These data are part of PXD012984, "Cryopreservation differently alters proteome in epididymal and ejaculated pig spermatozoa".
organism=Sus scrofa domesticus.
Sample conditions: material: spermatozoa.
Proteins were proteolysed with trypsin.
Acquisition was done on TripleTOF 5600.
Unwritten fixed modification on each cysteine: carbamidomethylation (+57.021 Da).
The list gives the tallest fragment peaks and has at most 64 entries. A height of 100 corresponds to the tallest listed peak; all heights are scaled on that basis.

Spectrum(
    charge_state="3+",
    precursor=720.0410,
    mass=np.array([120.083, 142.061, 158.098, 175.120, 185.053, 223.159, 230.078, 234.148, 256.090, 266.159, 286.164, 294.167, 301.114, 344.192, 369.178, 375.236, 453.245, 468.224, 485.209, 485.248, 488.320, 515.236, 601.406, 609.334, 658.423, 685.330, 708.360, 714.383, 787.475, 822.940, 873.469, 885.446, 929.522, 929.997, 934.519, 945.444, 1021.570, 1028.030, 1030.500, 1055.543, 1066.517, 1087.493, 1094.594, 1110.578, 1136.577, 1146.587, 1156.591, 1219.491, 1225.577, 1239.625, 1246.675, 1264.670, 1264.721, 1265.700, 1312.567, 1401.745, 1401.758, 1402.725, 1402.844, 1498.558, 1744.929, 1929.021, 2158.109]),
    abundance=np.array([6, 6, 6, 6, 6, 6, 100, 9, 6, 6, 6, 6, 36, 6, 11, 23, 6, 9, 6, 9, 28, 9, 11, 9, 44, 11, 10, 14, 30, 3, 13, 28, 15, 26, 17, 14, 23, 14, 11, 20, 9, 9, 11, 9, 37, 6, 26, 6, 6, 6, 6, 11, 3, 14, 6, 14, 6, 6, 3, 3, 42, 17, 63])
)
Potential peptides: {"DNALTELHKDSFEGLLSLR": 0.99}
Precursor error: -2.5 ppm; Backbone bonds with an ion: 15 of 18; Residues the ladder does not order: D1-N2, E6-L7, S17-L18
Annotated peaks: 175.120 [y(1) +R], 375.236 [y(3) +SL], 488.320 [y(4) +L], 601.406 [y(5) +L], 658.423 [y(6) +G], 787.475 [y(7) +E], 934.519 [y(8) +F], 1021.570 [y(9) +S], 1136.577 [y(10) +D], 1264.670 [y(11) +K], 1401.745 [y(12) +H], 1744.929 [y(15) +TEL], 929.522 [y(16)++ +L], 1929.021 [y(17) +A], 230.078 [b(2) +DN], 301.114 [b(3) +A], 515.236 [b(5) +LT], 1246.675 [y(11)-H2O], 2158.109 [precursor], 468.224 [int(HKDS)], 120.083 [imm(F)]